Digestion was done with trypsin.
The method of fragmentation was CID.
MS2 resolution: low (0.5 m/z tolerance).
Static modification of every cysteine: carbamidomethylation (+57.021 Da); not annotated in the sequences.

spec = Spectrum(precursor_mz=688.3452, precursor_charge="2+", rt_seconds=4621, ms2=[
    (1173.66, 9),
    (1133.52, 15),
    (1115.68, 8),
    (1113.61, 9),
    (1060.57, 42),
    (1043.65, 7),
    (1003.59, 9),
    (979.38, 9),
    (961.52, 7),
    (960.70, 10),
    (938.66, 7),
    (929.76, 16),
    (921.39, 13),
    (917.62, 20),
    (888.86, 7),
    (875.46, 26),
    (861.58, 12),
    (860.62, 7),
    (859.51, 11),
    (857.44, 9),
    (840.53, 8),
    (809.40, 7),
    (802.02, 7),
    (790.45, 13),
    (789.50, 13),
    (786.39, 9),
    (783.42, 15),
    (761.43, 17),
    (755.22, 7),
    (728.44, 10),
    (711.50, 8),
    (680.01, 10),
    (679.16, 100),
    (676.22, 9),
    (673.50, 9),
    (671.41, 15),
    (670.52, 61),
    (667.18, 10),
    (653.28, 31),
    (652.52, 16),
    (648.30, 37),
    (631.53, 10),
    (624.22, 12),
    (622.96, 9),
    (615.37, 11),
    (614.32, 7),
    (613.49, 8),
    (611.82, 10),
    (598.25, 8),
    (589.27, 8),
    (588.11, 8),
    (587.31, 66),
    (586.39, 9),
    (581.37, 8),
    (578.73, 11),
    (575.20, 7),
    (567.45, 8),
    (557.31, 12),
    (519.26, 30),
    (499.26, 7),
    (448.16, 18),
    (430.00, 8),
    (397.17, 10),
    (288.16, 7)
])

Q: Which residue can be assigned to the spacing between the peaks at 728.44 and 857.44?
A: The distance between the peaks is 129.00, which fits the residue mass of glutamate (E), 129.04.

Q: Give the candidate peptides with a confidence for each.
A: AMIGQNLEACLR (almost certain)

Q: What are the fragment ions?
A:
- y3, 448.16
- y4, 519.26
- y10^2, 587.31
- b6-17, 598.25
- b6, 615.37
- y5, 648.30
- y11^2, 653.28
- p-18^2, 679.16
- b7-17, 711.50
- b7, 728.44
- y6, 761.43
- b8, 857.44
- y7, 875.46
- y8, 1003.59
- y9-17, 1043.65
- y9, 1060.57
- y10, 1173.66

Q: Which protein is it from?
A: tRNA(Met) cytidine acetate ligase (tmcAL, O34513), residues 213 to 224.

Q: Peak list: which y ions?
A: y3, y4, y5, y6, y7, y8, y9, y10 and y11.

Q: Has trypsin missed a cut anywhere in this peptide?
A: No missed sites.

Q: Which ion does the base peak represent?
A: The m/z 679.16 peak is p-18^2, meaning the whole peptide after loss of water.